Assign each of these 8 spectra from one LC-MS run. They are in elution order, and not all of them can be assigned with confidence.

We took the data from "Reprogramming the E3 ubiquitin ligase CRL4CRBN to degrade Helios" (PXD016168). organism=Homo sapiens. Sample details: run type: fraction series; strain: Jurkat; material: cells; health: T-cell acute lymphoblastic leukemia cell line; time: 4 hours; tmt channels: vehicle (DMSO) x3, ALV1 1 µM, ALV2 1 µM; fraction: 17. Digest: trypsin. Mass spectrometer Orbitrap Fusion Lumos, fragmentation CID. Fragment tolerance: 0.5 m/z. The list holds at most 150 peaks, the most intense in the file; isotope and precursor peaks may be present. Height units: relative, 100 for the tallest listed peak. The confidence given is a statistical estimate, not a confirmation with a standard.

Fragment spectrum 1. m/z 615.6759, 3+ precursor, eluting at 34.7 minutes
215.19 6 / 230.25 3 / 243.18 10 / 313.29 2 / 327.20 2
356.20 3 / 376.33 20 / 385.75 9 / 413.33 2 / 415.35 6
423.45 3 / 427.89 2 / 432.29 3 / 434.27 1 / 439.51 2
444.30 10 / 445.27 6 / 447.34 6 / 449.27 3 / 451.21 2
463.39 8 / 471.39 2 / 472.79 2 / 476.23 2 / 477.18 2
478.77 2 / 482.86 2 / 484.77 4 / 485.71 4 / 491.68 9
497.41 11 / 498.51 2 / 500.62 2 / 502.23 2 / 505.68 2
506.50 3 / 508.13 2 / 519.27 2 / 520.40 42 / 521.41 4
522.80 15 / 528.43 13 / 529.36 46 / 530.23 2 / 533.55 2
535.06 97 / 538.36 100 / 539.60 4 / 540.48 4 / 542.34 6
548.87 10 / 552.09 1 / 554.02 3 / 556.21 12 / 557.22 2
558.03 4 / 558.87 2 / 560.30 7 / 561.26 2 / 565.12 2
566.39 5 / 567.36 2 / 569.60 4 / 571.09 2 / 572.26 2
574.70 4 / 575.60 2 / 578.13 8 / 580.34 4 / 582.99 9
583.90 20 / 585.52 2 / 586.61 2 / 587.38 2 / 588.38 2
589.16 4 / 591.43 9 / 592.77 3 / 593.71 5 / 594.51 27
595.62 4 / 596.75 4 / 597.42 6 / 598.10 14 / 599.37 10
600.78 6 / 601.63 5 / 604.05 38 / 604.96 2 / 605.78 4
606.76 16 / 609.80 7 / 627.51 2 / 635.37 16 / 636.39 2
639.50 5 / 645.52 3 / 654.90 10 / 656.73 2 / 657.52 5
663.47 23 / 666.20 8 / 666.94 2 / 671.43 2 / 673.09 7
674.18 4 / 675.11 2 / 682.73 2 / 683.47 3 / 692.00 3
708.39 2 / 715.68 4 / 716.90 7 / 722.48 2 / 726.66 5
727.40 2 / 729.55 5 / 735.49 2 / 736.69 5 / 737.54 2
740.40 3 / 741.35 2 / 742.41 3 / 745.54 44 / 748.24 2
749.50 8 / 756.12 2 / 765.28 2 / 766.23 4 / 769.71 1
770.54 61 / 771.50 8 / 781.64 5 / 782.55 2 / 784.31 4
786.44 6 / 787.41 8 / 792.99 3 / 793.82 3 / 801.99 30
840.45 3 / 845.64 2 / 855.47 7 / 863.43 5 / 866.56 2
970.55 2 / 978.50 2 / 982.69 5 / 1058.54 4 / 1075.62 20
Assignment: LELGK[+229.1629]PDNNDGSK[+229.1629] (confidence 99%)
PTMs: a TMT 6/10/11-plex tag on K5 and a TMT 6/10/11-plex tag on K13
Precursor mass error: +0.7 ppm
Neutral mass: 1844.006 Da
Assignments: 215.19 -> a(2), 243.18 -> b(2), 356.20 -> b(3), 376.33 -> y(1), 385.75 -> b(5)++, 432.29 -> y(6)++, 463.39 -> y(2), 497.41 -> y(10)+++, 520.40 -> y(3), 521.41 -> y(3) 13C, 535.06 -> y(11)+++, 538.36 -> y(8)++, 548.87 -> b(8)++, 578.13 -> y(12)+++, 635.37 -> y(4), 636.39 -> y(4) 13C, 663.47 -> b(10)++, 745.54 -> y(10)++, 749.50 -> y(5), 770.54 -> b(5), 771.50 -> b(5) 13C, 801.99 -> y(11)++, 863.43 -> y(6), 978.50 -> y(7), 982.69 -> b(7), 1075.62 -> y(8)

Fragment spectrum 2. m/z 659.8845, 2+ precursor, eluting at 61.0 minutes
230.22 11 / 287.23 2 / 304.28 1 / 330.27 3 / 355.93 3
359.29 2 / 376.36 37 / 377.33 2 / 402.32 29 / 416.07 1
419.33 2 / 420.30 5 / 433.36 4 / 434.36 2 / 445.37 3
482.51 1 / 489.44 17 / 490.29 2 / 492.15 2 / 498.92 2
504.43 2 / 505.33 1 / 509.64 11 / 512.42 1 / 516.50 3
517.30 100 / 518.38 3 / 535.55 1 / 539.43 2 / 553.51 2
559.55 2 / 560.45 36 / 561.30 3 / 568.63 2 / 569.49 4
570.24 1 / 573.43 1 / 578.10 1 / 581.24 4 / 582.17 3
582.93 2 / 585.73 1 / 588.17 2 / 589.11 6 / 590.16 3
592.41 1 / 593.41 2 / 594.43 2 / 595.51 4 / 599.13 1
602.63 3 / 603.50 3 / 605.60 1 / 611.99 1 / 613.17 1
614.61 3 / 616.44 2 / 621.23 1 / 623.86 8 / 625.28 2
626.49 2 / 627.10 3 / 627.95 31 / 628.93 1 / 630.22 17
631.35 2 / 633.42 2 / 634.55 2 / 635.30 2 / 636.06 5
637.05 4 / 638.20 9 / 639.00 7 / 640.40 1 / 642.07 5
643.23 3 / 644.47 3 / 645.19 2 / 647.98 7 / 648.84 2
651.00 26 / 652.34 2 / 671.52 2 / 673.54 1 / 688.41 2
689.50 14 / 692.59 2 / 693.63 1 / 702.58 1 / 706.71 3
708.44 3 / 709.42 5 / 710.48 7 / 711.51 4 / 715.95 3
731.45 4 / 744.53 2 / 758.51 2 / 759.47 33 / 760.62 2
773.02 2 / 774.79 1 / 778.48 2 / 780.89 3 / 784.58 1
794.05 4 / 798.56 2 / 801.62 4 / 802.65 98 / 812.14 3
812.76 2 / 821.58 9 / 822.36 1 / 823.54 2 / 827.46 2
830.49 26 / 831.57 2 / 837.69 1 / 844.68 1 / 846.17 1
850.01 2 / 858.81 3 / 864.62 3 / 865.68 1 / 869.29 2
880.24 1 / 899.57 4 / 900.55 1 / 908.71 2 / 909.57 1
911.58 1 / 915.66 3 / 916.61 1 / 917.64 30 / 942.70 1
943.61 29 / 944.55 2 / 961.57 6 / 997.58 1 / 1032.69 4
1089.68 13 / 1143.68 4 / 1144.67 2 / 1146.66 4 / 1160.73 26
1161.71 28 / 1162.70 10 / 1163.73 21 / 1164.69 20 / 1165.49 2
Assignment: [+229.1629]-GDDLQ[+0.9840]AIK[+229.1629] (confidence 99%)
PTMs: a TMT 6/10/11-plex tag on the N-terminus, deamidation on Q5 and a TMT 6/10/11-plex tag on K8
Precursor mass error: -0.1 ppm
Neutral mass: 1317.754 Da
Assignments: 287.23 -> b(1), 376.36 -> y(1), 377.33 -> y(1) 13C, 402.32 -> b(2), 489.44 -> y(2), 490.29 -> y(2) 13C, 517.30 -> b(3), 518.38 -> b(3) 13C, 560.45 -> y(3), 561.30 -> y(3) 13C, 651.00 -> p-H2O++, 671.52 -> y(4)-H2O, 689.50 -> y(4), 731.45 -> a(5), 759.47 -> b(5), 760.62 -> b(5) 13C, 802.65 -> y(5), 830.49 -> b(6), 831.57 -> b(6) 13C, 899.57 -> y(6)-H2O, 917.64 -> y(6), 943.61 -> b(7), 944.55 -> b(7) 13C, 1032.69 -> y(7)

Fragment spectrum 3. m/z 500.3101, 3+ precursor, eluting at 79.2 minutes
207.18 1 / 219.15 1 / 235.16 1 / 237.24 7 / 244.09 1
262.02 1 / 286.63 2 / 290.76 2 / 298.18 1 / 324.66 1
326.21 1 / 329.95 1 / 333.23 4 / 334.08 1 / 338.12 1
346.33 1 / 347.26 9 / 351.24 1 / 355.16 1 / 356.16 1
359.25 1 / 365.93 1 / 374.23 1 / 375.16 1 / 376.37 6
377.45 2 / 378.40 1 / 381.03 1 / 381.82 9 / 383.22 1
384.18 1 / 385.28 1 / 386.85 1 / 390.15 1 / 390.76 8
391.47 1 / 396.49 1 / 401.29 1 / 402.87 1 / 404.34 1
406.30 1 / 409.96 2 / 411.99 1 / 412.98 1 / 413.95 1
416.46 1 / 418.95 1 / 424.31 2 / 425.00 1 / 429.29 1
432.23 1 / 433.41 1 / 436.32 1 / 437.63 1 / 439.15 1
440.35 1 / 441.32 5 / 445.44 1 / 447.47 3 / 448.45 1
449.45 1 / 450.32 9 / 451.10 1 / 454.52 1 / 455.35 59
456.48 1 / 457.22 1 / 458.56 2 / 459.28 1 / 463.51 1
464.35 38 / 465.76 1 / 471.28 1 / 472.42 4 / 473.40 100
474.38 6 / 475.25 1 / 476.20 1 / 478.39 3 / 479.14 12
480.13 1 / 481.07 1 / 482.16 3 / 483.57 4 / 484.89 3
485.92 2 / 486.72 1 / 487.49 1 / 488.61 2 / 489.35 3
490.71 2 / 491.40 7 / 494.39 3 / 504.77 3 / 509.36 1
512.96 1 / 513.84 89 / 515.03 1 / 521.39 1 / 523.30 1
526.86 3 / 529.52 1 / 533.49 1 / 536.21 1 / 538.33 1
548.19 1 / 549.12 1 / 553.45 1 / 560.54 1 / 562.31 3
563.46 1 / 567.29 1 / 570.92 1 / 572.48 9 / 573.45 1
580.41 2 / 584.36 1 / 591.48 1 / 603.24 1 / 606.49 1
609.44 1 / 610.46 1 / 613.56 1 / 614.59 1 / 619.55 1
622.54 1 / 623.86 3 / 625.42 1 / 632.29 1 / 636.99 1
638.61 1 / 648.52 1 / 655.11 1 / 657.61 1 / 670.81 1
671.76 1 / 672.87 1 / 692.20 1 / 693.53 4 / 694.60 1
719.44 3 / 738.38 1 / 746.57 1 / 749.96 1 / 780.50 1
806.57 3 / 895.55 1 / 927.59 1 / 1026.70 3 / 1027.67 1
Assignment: [+229.1629]-GHVGISFVPK[+229.1629] (confidence 99%)
PTMs: a TMT 6/10/11-plex tag on the N-terminus and a TMT 6/10/11-plex tag on K10
Precursor mass error: +0.8 ppm
Neutral mass: 1497.908 Da
Peptide ends: one end was not made by the enzyme
Assignments: 237.24 -> y(2)++, 347.26 -> b(5)++, 376.37 -> y(1), 377.45 -> y(1) 13C, 381.82 -> b(6)-H2O++, 390.76 -> b(6)++, 455.35 -> y(2)-H2O or b(7)-H2O++, 464.35 -> b(7)++, 473.40 -> y(2), 474.38 -> y(2) 13C, 494.39 -> p-H2O+++, 513.84 -> b(8)++, 572.48 -> y(3), 573.45 -> y(3) 13C, 693.53 -> b(5), 694.60 -> b(5) 13C, 719.44 -> y(4), 806.57 -> y(5), 1026.70 -> b(8), 1027.67 -> b(8) 13C

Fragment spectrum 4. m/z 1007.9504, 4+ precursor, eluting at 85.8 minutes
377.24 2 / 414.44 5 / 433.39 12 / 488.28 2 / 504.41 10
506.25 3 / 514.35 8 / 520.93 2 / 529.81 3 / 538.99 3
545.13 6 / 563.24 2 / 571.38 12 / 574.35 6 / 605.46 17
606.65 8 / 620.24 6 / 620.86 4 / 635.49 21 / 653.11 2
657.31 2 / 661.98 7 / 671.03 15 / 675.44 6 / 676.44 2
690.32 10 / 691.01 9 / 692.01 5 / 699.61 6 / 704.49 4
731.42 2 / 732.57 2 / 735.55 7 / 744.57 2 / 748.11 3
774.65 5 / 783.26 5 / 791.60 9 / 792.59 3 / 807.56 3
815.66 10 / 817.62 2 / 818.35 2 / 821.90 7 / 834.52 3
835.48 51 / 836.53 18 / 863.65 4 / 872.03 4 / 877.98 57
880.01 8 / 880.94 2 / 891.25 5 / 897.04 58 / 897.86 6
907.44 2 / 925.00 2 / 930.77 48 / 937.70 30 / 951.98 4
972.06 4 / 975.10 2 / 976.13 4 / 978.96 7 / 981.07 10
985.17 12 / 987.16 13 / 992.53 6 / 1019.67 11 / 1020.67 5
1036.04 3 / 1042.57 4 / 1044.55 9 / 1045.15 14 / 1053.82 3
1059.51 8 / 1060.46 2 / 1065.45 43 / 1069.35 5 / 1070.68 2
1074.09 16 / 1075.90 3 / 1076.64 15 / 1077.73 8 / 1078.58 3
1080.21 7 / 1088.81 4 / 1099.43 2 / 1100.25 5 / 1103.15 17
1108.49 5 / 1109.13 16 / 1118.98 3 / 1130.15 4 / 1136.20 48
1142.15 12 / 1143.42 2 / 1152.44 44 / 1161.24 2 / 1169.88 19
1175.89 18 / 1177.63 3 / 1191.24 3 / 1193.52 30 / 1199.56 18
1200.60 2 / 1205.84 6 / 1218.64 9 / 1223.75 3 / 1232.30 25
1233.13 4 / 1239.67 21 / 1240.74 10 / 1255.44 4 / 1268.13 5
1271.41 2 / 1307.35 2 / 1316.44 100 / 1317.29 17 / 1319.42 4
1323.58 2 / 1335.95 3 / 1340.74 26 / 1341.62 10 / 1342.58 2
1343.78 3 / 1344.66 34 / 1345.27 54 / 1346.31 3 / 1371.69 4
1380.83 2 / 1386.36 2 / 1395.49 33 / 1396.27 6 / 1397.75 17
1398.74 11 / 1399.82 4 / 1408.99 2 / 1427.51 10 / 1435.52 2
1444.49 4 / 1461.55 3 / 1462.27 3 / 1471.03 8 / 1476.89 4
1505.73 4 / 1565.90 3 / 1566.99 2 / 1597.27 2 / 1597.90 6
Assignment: [+229.1629]-AIC[+57.0215]TC[+57.0215]PSGYTGPAC[+57.0215]SQDVDEC[+57.0215]SLGANPC[+57.0215]EHAGK[+229.1629] via the M+1 peak (confidence 65%); or [+229.1629]-AIC[+57.0215]TC[+57.0215]PSGYTGPAC[+57.0215]SQ[+0.9840]DVDEC[+57.0215]SLGANPC[+57.0215]EHAGK[+229.1629] (confidence 20%)
Neutral mass: 4027.772 Da (M+1 peak)
Assignments for the leading candidate: 414.44 -> b(2), 433.39 -> y(2), 504.41 -> y(3), 514.35 -> y(7)++, 571.38 -> y(8)++, 574.35 -> b(3), 635.49 -> y(10)++, 671.03 -> b(10)++, 675.44 -> b(4), 676.44 -> b(4) 13C, 815.66 -> y(13)++, 835.48 -> b(5), 836.53 -> b(5) 13C, 877.98 -> y(22)+++, 880.01 -> y(14)++, 897.04 -> y(23)+++, 930.77 -> y(24)+++, 937.70 -> y(15)++, 985.17 -> y(25)+++, 987.16 -> y(16)++, 1019.67 -> b(7) or b(17)-H2O++, 1044.55 -> y(17)++, 1065.45 -> y(28)+++, 1076.64 -> b(8), 1077.73 -> b(8) 13C, 1152.44 -> y(19)++ or y(30)+++, 1232.30 -> y(20)++, 1239.67 -> b(9), 1240.74 -> b(9) 13C, 1316.44 -> y(22)++, 1340.74 -> b(10), 1341.62 -> b(10) 13C, 1344.66 -> y(23)++, 1395.49 -> y(24)++, 1397.75 -> b(11), 1398.74 -> b(11) 13C, 1565.90 -> b(13), 1566.99 -> b(13) 13C, 1597.27 -> y(28)++

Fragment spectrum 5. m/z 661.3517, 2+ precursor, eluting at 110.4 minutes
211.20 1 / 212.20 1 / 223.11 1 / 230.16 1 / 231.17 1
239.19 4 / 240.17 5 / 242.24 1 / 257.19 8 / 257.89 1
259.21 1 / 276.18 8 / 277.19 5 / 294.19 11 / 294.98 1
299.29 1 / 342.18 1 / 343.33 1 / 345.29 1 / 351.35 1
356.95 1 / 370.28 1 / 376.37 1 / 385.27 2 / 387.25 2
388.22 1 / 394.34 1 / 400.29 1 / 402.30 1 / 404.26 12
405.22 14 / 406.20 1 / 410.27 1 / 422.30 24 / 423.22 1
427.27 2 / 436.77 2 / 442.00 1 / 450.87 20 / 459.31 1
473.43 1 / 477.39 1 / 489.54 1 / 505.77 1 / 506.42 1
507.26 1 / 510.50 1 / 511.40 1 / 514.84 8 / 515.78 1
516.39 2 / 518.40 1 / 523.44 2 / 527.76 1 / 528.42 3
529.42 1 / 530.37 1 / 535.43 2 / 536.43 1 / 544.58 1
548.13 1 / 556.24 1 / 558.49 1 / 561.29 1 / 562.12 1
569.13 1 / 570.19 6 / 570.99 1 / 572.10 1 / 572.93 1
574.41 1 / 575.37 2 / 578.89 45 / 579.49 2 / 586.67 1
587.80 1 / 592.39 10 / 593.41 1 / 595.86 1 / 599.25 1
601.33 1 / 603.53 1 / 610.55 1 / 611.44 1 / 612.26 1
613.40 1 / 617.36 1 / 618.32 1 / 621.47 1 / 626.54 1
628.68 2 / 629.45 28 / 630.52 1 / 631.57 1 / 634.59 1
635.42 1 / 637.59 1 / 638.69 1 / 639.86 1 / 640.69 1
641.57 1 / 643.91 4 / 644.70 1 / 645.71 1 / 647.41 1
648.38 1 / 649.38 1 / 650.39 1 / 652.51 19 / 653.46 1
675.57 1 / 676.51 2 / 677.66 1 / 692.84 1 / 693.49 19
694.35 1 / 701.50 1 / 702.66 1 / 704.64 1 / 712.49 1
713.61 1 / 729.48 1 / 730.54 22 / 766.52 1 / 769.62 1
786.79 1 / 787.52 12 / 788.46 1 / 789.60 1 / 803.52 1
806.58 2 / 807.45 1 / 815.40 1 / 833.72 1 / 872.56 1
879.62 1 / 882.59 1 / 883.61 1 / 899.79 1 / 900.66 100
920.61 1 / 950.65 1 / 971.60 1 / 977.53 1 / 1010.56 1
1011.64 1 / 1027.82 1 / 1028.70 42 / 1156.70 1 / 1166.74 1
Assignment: [+229.1629]-DGNITGIQQF (confidence 99%)
PTMs: a TMT 6/10/11-plex tag on the N-terminus
Precursor mass error: +0.9 ppm
Neutral mass: 1320.689 Da
Peptide ends: one end was not made by the enzyme
Assignments: 276.18 -> y(2)-H2O, 294.19 -> y(2), 385.27 -> b(2)-NH3, 404.26 -> y(3)-H2O, 405.22 -> y(3)-NH3, 406.20 -> y(3)-NH3 13C, 422.30 -> y(3), 423.22 -> y(3) 13C, 516.39 -> b(3), 535.43 -> y(4), 536.43 -> y(4) 13C, 592.39 -> y(5), 593.41 -> y(5) 13C, 629.45 -> b(4), 630.52 -> b(4) 13C, 652.51 -> p-H2O++, 693.49 -> y(6), 694.35 -> y(6) 13C, 730.54 -> b(5), 787.52 -> b(6), 788.46 -> b(6) 13C, 900.66 -> b(7), 1028.70 -> b(8)

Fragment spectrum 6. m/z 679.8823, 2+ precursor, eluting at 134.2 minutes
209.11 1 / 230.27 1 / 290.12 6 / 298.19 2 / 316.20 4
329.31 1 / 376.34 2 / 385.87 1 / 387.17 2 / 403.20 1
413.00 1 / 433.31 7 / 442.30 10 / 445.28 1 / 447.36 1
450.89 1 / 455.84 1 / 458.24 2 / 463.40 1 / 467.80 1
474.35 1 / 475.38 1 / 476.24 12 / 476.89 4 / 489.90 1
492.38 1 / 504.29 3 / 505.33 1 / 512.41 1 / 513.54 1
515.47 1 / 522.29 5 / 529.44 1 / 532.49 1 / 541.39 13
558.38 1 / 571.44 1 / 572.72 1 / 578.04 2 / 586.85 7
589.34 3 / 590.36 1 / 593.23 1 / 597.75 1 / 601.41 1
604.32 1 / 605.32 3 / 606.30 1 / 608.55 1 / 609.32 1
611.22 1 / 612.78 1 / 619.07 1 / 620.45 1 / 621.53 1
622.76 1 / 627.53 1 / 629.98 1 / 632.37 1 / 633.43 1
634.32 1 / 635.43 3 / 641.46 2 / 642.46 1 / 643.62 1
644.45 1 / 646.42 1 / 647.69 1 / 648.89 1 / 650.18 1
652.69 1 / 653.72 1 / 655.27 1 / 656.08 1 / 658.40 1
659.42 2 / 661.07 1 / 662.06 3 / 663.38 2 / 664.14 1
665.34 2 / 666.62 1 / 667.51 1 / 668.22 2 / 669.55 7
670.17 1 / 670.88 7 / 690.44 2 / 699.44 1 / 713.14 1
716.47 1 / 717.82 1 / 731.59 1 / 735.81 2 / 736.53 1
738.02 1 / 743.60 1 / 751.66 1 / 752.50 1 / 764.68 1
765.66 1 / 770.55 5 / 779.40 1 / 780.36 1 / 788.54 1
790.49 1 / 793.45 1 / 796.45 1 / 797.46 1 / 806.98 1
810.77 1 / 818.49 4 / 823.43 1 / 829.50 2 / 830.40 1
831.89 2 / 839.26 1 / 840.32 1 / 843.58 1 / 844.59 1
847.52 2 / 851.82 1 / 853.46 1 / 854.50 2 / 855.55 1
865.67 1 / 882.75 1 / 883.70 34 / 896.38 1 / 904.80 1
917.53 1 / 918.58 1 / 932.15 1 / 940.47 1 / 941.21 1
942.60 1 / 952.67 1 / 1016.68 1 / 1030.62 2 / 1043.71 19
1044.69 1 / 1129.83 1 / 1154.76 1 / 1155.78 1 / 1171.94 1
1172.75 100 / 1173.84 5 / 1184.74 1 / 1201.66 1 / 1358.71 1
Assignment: [+229.1629]-VLVQTLC[+57.0215]EPA (confidence 99%)
PTMs: a TMT 6/10/11-plex tag on the N-terminus and carbamidomethylation on C7
Precursor mass error: +1.6 ppm
Neutral mass: 1357.750 Da
Peptide ends: one end was not made by the enzyme
Assignments: 316.20 -> y(3), 442.30 -> b(2), 458.24 -> y(4)-H2O, 476.24 -> y(4), 541.39 -> b(3), 589.34 -> y(5), 590.36 -> y(5) 13C, 669.55 -> b(4), 670.88 -> p-H2O++, 690.44 -> y(6), 770.55 -> b(5), 818.49 -> y(7), 883.70 -> b(6), 1043.71 -> b(7), 1044.69 -> b(7) 13C, 1172.75 -> b(8), 1173.84 -> b(8) 13C

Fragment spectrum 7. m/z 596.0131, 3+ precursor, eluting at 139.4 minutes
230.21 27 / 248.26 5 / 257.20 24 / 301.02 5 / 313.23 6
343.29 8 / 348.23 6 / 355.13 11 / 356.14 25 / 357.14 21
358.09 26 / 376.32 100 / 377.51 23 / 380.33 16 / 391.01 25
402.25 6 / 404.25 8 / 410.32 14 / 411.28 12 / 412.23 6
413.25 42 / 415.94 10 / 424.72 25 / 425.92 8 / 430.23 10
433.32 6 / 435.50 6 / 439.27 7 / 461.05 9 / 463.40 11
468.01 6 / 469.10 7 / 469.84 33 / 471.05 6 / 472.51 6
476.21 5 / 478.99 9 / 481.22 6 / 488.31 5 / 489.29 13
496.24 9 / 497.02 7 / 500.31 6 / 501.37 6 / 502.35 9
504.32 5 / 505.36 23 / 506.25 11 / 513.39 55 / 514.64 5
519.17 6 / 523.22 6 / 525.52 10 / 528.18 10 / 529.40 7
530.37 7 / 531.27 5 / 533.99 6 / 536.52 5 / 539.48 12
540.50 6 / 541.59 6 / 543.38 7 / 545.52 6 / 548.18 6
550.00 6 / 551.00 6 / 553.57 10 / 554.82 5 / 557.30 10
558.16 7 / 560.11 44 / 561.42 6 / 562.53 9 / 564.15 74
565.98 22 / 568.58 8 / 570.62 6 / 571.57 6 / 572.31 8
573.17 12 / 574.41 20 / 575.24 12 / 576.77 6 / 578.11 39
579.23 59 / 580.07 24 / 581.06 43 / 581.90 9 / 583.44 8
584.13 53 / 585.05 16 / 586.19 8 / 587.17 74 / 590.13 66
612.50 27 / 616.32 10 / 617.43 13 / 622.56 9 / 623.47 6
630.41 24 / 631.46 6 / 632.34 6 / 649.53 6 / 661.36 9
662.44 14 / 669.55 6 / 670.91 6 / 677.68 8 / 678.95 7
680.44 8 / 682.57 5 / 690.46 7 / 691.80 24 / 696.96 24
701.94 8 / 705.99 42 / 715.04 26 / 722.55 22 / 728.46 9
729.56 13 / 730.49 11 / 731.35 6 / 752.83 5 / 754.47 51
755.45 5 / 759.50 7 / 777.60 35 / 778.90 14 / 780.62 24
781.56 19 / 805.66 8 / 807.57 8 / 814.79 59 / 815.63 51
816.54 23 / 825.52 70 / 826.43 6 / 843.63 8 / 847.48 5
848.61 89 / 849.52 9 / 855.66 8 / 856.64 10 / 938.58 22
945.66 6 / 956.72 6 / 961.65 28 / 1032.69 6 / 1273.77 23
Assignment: [+229.1629]-LSLSFALADGS[-18.0106]HK[+229.1629] (confidence 70%); or [+229.1629]-LSLSFALAD[-18.0106]GSHK[+229.1629] (confidence 15%)
The peaks do not settle the modification site.
Neutral mass: 1785.017 Da
Assignments for the leading candidate: 257.20 -> y(2)++, 343.29 -> b(1), 376.32 -> y(1), 377.51 -> y(1) 13C, 413.25 -> y(6)++, 424.72 -> b(6)++, 469.84 -> y(7)++, 505.36 -> y(8)++, 513.39 -> y(2), 543.38 -> b(3), 574.41 -> b(9)++, 579.23 -> y(9)++, 590.13 -> p-H2O+++, 622.56 -> y(10)++, 630.41 -> b(4), 631.46 -> b(4) 13C, 678.95 -> y(11)++, 696.96 -> b(12)-H2O++, 705.99 -> b(12)++, 722.55 -> y(12)++, 754.47 -> y(5), 755.45 -> y(5) 13C, 759.50 -> b(5)-H2O, 777.60 -> b(5), 825.52 -> y(6), 826.43 -> y(6) 13C, 848.61 -> b(6), 849.52 -> b(6) 13C, 938.58 -> y(7), 961.65 -> b(7), 1032.69 -> b(8), 1273.77 -> b(11)

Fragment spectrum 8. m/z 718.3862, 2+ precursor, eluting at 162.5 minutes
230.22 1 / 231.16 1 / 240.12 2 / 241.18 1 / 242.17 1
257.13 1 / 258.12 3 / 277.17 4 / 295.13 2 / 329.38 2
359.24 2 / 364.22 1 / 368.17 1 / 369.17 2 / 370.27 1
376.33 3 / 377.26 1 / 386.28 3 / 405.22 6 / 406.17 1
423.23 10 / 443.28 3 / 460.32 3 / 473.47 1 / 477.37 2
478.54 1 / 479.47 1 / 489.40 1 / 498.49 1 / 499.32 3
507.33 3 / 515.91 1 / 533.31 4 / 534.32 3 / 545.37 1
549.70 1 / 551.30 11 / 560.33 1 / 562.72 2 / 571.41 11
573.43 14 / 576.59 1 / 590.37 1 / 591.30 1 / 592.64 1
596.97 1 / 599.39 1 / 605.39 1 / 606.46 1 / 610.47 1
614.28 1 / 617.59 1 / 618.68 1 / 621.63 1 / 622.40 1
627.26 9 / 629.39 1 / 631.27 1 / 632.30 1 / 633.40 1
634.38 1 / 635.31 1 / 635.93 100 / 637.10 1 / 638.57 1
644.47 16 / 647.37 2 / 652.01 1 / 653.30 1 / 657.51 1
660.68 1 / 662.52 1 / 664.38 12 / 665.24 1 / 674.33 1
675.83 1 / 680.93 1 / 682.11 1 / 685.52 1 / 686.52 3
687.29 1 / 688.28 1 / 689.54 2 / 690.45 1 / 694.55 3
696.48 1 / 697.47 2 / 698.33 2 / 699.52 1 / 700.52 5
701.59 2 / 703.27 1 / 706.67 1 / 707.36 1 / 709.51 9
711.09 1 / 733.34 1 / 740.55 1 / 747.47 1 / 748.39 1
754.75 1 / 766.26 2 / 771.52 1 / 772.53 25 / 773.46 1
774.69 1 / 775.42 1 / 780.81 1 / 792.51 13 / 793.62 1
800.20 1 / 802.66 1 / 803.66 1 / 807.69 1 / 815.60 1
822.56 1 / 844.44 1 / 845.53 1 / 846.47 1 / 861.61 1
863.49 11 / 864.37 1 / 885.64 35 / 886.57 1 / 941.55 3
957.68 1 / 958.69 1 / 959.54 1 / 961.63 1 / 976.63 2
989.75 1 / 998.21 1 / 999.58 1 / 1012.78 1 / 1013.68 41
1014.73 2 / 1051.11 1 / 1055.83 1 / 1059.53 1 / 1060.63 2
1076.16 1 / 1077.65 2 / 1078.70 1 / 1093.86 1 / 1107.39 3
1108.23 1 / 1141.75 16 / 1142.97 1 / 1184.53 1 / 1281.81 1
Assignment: [+229.1629]-ETLAQLQQEF (confidence 99%)
PTMs: a TMT 6/10/11-plex tag on the N-terminus
Precursor mass error: +1.5 ppm
Neutral mass: 1434.758 Da
Peptide ends: one end was not made by the enzyme
Assignments: 277.17 -> y(2)-H2O, 295.13 -> y(2), 405.22 -> y(3)-H2O, 406.17 -> y(3)-H2O 13C, 423.23 -> y(3), 443.28 -> b(2)-NH3, 460.32 -> b(2), 533.31 -> y(4)-H2O, 551.30 -> y(4), 573.43 -> b(3), 644.47 -> b(4), 664.38 -> y(5), 665.24 -> y(5) 13C, 709.51 -> p-H2O++, 772.53 -> b(5), 773.46 -> b(5) 13C, 792.51 -> y(6), 793.62 -> y(6) 13C, 863.49 -> y(7), 864.37 -> y(7) 13C, 885.64 -> b(6), 886.57 -> b(6) 13C, 1013.68 -> b(7), 1014.73 -> b(7) 13C, 1060.63 -> y(9)-NH3, 1141.75 -> b(8)